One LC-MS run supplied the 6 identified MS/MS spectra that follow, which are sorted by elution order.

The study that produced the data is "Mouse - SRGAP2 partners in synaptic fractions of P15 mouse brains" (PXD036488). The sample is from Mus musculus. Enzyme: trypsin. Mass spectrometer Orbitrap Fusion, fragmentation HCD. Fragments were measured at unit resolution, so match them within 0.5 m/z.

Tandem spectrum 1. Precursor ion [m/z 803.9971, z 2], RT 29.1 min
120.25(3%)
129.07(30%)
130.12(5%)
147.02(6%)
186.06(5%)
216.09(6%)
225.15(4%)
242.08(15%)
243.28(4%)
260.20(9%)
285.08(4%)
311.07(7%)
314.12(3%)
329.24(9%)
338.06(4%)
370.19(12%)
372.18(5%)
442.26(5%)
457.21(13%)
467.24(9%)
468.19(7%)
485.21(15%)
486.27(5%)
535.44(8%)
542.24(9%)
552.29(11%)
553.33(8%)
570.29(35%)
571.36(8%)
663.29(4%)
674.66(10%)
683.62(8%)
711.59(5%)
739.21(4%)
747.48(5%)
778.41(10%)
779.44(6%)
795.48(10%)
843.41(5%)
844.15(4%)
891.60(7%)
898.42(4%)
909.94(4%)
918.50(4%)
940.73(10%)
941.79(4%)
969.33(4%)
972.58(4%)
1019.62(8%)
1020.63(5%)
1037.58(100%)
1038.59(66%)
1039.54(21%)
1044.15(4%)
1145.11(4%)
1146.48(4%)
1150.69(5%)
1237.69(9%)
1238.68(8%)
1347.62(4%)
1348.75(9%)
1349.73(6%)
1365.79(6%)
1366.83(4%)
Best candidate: LKQSLPPGLAVKDLK (0.99)
Fragment ions: 147.02 y1, 260.20 y2, 843.41 y8, 1037.58 y10, 1150.69 y11, 1237.69 y12, 1365.79 y13, 242.08 b2, 370.19 b3, 457.21 b4, 570.29 b5, 129.07 y1-H2O, 485.21 y4-H2O, 1019.62 y10-H2O, 1348.75 y13-NH3, 225.15 b2-NH3, 552.29 b5-H2O, 542.24 a5, 571.36 b5+i, 1038.59 y10+i, 1238.68 y12+i, 1349.73 y13-NH3+i, 1366.83 y13+i

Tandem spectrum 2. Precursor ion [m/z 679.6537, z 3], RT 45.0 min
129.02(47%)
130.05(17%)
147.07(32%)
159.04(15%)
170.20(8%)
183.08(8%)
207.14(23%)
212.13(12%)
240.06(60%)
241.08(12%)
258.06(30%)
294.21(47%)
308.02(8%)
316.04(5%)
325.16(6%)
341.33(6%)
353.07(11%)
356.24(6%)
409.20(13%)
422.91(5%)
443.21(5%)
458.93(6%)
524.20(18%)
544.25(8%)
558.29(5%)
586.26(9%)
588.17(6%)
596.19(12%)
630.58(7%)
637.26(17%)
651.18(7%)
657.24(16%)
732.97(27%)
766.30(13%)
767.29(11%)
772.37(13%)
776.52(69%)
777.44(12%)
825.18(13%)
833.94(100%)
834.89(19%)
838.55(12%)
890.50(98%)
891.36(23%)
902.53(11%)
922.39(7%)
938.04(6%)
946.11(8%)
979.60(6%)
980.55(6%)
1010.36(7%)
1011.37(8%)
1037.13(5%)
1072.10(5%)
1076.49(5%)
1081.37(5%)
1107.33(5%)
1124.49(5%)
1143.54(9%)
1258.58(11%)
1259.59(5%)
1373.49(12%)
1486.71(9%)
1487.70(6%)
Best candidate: EQLDSGRIGADEEIDDFK (0.99)
Fragment ions: 147.07 y1, 294.21 y2, 409.20 y3, 524.20 y4, 637.26 y5, 766.30 y6, 1010.36 y8, 1081.37 y9, 732.97 y13(2+), 776.52 y14(2+), 833.94 y15(2+), 890.50 y16(2+), 258.06 b2, 946.11 b17(2+), 129.02 y1-H2O, 240.06 b2-H2O, 353.07 b3-H2O, 1124.49 b11-H2O

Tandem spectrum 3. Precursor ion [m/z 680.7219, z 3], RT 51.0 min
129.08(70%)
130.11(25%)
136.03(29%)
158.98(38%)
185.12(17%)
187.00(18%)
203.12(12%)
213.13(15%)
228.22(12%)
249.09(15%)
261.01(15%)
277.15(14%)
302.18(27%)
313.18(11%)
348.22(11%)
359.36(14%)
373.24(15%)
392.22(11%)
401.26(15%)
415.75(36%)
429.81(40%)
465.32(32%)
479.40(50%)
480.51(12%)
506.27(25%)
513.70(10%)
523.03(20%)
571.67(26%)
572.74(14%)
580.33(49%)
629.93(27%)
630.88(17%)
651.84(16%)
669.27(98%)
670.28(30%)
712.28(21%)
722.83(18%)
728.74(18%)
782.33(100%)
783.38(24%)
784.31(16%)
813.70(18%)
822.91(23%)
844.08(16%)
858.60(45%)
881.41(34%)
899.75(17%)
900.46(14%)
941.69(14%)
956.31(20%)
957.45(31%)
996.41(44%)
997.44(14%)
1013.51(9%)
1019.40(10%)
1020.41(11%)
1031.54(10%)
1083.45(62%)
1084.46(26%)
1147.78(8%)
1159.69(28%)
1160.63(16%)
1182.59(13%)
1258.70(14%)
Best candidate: KIARLYLVSDVLYNSSAK (0.99)
Fragment ions: 392.22 y4, 506.27 y5, 669.27 y6, 782.33 y7, 881.41 y8, 996.41 y9, 1083.45 y10, 1182.59 y11, 900.46 y16(2+), 313.18 b3, 373.24 b6(2+), 858.60 b7, 429.81 b7(2+), 957.45 b8, 479.40 b8(2+), 523.03 b9(2+), 1159.69 b10, 580.33 b10(2+), 1258.70 b11, 629.93 b11(2+), 129.08 y1-H2O, 136.03 Y immonium, 670.28 y6+i, 783.38 y7+i, 997.44 y9+i, 1084.46 y10+i, 1160.63 b10+i

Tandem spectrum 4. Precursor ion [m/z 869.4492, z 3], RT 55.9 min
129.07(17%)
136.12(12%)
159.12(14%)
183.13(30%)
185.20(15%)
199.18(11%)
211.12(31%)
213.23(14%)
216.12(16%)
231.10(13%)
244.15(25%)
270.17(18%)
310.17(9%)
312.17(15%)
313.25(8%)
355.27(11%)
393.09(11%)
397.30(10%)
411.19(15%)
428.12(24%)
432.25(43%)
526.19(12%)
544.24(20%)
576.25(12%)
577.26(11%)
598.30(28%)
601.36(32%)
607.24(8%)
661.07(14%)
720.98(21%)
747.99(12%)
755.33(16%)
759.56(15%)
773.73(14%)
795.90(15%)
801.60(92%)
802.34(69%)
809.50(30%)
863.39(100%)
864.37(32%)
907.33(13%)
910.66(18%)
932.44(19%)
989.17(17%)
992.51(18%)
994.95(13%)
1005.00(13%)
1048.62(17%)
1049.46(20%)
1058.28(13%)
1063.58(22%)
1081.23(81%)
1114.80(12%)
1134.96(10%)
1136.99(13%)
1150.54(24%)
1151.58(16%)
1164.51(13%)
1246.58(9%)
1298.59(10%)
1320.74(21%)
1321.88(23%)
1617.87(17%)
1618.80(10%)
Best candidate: QSTEPSIVM[Oxidation]PSIGLSAEPPAPKEPK (0.90)
Fragment ions: 244.15 y2, 598.30 y5, 432.25 y8(2+), 992.51 y9, 1063.58 y10, 1150.54 y11, 1320.74 y13, 661.07 y13(2+), 1617.87 y16, 809.50 y16(2+), 932.44 y18(2+), 989.17 y19(2+), 1081.23 y21(2+), 216.12 b2, 1005.00 b20(2+), 129.07 y1-H2O, 428.12 b4-H2O, 526.19 b5-NH3, 1151.58 y11+i, 1618.80 y16+i

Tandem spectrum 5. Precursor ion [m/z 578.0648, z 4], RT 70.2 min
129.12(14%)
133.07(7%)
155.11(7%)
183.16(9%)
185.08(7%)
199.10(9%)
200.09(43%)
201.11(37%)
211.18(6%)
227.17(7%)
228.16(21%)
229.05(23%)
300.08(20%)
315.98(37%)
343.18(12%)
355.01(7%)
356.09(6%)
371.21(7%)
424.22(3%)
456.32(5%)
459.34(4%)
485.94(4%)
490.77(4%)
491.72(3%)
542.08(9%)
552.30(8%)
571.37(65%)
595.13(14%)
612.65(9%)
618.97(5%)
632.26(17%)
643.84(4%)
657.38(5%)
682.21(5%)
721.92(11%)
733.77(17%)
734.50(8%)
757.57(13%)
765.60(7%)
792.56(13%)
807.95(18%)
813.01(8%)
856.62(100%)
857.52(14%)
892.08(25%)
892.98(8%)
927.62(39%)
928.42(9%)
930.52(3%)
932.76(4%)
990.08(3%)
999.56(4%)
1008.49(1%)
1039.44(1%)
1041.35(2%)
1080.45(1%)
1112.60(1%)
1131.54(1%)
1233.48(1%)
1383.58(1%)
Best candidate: NLDLAAPTAEEAQRWVRGLAK (0.99)
Fragment ions: 657.38 y11(2+), 757.57 y13(2+), 807.95 y14(2+), 856.62 y15(2+), 571.37 y15(3+), 892.08 y16(2+), 595.13 y16(3+), 927.62 y17(2+), 618.97 y17(3+), 228.16 b2, 343.18 b3, 456.32 b4, 990.08 b18(2+), 129.12 y1-H2O, 371.21 y4-NH3, 211.18 b2-NH3, 200.09 a2 or y2-H2O, 721.92 y12(2+) or b20(3+)

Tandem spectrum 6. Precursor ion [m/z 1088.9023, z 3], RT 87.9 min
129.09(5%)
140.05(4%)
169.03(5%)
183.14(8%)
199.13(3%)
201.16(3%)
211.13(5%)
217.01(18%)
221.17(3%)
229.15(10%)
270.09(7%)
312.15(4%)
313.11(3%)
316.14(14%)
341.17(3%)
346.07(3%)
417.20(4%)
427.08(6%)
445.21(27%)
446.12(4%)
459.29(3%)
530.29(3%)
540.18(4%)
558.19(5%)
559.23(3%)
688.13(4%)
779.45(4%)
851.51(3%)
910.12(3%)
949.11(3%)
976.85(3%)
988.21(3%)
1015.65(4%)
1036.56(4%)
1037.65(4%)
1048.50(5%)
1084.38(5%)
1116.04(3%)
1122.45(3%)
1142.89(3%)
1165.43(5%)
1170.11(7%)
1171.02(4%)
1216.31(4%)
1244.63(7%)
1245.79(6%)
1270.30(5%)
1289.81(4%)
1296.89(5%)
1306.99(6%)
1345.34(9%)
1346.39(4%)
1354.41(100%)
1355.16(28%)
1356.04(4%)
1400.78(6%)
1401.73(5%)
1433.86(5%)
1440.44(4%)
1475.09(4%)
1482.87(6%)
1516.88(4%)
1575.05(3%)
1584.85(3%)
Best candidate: SEVEIPATVTAFVFEEDGVPVPALRQHAQK (0.90)
Fragment ions: 346.07 y3, 1048.50 y9, 1244.63 y11, 1400.78 y13, 1170.11 y21(2+), 1270.30 y23(2+), 1354.41 y25(2+), 217.01 b2, 316.14 b3, 445.21 b4, 558.19 b5, 129.09 y1-H2O, 1345.34 y25-H2O(2+), 427.08 b4-H2O, 540.18 b5-H2O, 417.20 a4, 446.12 b4+i, 1245.79 y11+i